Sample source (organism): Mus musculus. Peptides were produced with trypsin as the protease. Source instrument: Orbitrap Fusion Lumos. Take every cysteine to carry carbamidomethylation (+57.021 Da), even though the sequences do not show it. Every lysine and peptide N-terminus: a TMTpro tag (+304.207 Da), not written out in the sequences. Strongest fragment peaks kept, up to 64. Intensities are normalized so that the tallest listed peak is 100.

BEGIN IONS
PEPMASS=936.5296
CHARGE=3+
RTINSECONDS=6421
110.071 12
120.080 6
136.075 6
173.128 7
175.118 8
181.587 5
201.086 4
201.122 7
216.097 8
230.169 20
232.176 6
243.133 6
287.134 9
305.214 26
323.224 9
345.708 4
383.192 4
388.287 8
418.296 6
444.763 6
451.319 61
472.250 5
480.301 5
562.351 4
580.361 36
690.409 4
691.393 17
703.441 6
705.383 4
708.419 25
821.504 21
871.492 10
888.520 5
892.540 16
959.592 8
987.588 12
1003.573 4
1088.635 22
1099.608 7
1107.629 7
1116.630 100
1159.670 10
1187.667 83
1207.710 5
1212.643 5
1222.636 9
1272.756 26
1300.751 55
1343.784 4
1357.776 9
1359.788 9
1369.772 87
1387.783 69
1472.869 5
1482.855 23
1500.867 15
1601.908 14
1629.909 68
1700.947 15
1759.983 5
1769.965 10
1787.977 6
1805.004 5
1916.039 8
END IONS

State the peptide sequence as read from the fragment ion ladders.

The precursor at m/z 936.5296 with charge 3+ has a neutral mass of 2806.567 Da.

y ions read from the C-terminal end; the starting point is water plus a proton (19.018):
y1 451.319: +432.301 = K(+304.21)
y2 580.361: +129.042 = E
y3 708.419: +128.058 = Q
y4 821.504: +113.085 = L/I
y5 892.540: +71.036 = A
y7 1107.629: +215.089 = possibly N + T, or Q + S (order not shown)
How far from the last y ion to MH+? 1699.95 = a gap, left open

The b series is read from the N-terminus and starts from a proton (1.007):
b? 703.441: +702.434 = a gap, left open
b? 888.520: +185.079 = possibly A + N, or G + Q (order not shown)
b? 987.588: +99.068 = V
b? 1116.630: +129.042 = E
b? 1187.667: +71.037 = A
b? 1300.751: +113.084 = L/I
b? 1387.783: +87.032 = S
b? 1500.867: +113.084 = L/I
b? 1629.909: +129.042 = E
b? 1700.947: +71.038 = A
b? 1787.977: +87.030 = S
b? 1916.039: +128.062 = Q

Result: <gap 702.434><gap 185.079>VEALSLEASQALQEK, incomplete where a mass is shown. L is written for L/I.

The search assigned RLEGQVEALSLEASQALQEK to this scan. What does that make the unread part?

- (+304.21)-RLE: calculated 702.435, observed 702.434
- GQ: calculated 185.080, observed 185.079
Peptide mass: 2806.569 Da (calculated).

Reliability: very high
Fragment assignments:
173.128  int. LS-CO
201.086  int. EA
201.122  int. LS
216.097  int. SQ
243.133  int. LE
287.134  int. ASQ
305.214  intact tag
345.708  y3-H2O^2+
444.763  b5^2+
451.319  y1
562.351  y2-H2O
580.361  y2
690.409  y3-H2O
691.393  y3-NH3
703.441  b3
708.419  y3
821.504  y4
871.492  b5-NH3
888.520  b5
892.540  y5
959.592  a6
987.588  b6
1003.573  y6-NH3
1088.635  a7
1099.608  b7-NH3
1107.629  y7
1116.630  b7
1159.670  a8
1187.667  b8
1272.756  a9
1300.751  b9
1359.788  a10
1369.772  b10-H2O
1387.783  b10
1472.869  a11
1482.855  b11-H2O
1500.867  b11
1601.908  a12
1629.909  b12
1700.947  b13
1759.983  a14
1769.965  b14-H2O
1787.977  b14
1916.039  b15